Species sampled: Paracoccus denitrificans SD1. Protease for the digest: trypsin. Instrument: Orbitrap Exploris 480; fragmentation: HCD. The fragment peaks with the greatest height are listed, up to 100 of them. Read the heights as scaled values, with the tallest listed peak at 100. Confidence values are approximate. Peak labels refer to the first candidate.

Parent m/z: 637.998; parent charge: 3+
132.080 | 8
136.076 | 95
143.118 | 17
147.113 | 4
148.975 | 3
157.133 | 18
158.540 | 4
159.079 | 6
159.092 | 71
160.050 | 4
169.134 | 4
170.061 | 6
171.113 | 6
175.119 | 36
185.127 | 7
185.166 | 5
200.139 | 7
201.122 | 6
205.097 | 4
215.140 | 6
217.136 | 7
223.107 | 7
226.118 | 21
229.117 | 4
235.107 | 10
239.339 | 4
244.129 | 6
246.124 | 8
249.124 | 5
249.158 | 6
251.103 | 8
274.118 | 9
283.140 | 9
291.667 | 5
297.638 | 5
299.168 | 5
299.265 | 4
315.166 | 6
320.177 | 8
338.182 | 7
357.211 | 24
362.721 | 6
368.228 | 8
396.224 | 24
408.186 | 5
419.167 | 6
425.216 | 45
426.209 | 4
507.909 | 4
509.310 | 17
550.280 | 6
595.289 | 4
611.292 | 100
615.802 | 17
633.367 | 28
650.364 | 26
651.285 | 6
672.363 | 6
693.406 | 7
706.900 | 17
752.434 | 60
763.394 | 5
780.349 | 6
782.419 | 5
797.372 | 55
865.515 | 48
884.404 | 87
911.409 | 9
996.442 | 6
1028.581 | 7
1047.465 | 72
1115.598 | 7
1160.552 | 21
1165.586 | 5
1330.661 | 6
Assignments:
136.076	Y immonium
143.118	int. GL-CO
159.092	W immonium
171.113	int. GL
175.119	y1
201.122	int. DI-CO
223.107	int. YS-CO
226.118	b2-H2O
229.117	int. DI
244.129	b2
246.124	int. SW-CO
251.103	int. YS
274.118	int. SW
283.140	int. PQG
291.667	b5²⁺
297.638	y4-NH3²⁺
320.177	b6²⁺
338.182	y2
357.211	b3
396.224	int. IPQG
408.186	y3-NH3
425.216	y3
509.310	int. PQGLL
611.292	y4
752.434	b7
780.349	y5-NH3
797.372	y5
865.515	b8
884.404	y6
1028.581	b9
1047.465	y7
1115.598	b10
1160.552	y8
1330.661	y10
Leading candidate: KDIPQGLLYSWWSYR, firm, 99%
Formula: C92H130N22O23
Calculated monoisotopic mass: 1910.9679 Da
Matched intensity: 75%
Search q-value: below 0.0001
Species: Paracoccus denitrificans
Residues the ladder does not order: K1-D2, P4-Q5